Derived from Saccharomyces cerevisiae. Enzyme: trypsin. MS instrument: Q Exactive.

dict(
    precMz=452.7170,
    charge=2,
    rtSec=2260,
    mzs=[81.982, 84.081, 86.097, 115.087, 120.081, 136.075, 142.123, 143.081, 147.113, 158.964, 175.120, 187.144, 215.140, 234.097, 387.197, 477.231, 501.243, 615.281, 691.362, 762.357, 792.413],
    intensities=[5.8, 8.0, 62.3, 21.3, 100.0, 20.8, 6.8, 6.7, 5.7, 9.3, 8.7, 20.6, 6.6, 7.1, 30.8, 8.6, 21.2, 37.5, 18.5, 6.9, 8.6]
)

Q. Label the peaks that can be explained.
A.
120.081: imm(F)
615.281: b6
387.197: y3
115.087: a2
501.243: y4
175.120: y1
762.357: y6
143.081: b2

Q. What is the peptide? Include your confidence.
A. AAFNNPDR, 99%